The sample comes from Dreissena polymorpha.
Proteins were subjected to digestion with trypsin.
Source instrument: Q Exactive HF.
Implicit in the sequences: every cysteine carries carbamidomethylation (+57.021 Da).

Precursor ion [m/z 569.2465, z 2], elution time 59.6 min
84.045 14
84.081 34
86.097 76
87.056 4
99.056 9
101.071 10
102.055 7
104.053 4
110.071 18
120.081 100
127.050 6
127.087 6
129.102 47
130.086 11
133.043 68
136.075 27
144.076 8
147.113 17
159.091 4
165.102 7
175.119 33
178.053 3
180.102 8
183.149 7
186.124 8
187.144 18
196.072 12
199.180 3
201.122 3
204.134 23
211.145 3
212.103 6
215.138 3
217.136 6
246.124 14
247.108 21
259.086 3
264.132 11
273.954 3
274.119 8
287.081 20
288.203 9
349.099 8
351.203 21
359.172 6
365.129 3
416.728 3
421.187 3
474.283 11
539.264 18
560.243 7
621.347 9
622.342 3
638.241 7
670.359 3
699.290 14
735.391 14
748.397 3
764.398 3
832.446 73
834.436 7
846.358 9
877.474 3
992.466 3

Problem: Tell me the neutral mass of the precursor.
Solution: Evaluating 2 × (m/z − 1.00728) gives 1136.478 Da.

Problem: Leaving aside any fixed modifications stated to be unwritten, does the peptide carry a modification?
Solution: No modifications to list.

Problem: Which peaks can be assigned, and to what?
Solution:
y1: 147.11
y2: 204.13
y3: 351.20
y5: 539.26
y6: 699.29
y7: 846.36
y1-H2O: 129.10
y1-NH3: 130.09
y2-H2O: 186.12
b2-H2O: 274.12
b3-H2O: 421.19
b5-H2O: 638.24
a1: 101.07
a2: 264.13
precursor-H2O²⁺: 560.24
internal CGM: 349.10
internal FCG: 365.13
Q-NH3 immonium: 84.05
K-NH3 immonium: 84.08
M immonium: 104.05
F immonium: 120.08
C(cam) immonium: 133.04
Y immonium: 136.08

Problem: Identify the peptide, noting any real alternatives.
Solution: QYFCGMFGK (very strong)

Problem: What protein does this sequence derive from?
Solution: Saccharopine dehydrogenase (NAD(+), L-glutamate-forming) (DPMN_016854, A0A9D4S7J8), residues 773 to 781.

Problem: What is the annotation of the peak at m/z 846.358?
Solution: The peak at m/z 846.358 comes from y7, that is, the last 7 residues (FCGMFGK), charge 1+.